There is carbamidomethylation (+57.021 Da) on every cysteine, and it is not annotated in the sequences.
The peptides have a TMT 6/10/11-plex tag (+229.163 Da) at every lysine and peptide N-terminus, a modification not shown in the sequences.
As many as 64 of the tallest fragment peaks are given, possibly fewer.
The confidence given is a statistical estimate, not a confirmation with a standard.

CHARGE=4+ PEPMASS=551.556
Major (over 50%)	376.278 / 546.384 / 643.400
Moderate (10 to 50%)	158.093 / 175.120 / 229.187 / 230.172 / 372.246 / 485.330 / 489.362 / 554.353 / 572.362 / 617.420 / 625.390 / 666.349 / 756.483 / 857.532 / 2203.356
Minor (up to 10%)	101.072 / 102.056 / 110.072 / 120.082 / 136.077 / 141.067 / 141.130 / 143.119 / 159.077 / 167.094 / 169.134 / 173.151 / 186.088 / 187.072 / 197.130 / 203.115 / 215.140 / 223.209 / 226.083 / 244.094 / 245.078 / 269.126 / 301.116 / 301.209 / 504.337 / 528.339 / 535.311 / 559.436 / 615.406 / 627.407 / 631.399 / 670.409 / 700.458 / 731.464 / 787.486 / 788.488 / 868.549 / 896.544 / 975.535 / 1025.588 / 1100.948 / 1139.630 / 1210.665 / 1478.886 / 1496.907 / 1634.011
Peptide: AAISALTGENADQ(deam)NAGIK
Probability correct: 90%
Modifications: deamidation on Q13 | Calculated mass: 2202.1898 Da | Matched intensity: 72% | Bond coverage: 13 of 17 | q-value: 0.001 | From protein: Chaperonin GroEL (groEL, Q0KDR7) | Location: 424-441 | Neutral mass: 2202.195 Da | Residues the ladder does not order: G8-A11, D12-Q13
Explained peaks: y1 (376.278), b5 (643.400), y3 (546.384), tag ion (230.172), b4 (572.362), b4-H2O (554.353), b5-H2O (625.390), y2 (489.362), b6 (756.483), b3 (485.330), NA-CO internal (158.093), b2 (372.246), y4 (617.420), b7 (857.532), GE internal (187.072), NA internal (186.088), b1 (301.209), immonium E (102.056), a5 (615.406), b8-H2O (896.544), b10-H2O (1139.630), y5 (731.464), SA internal (159.077), GEN internal (301.116), b9-H2O (1025.588), LT-H2O internal (197.130), SA-H2O internal (141.067), EN-H2O internal (226.083), b11-H2O (1210.665), y7 (975.535), EN internal (244.094), LT internal (215.140), DQ(deam) internal (245.078)

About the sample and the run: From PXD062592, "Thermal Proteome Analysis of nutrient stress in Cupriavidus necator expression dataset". Species sampled: Cupriavidus necator H16. Experimental condition: strain: H16; material: cells. The sample was digested using trypsin. Instrument | Q Exactive. Fragment peaks have been charge-reduced to 1+ wherever their charge could be determined.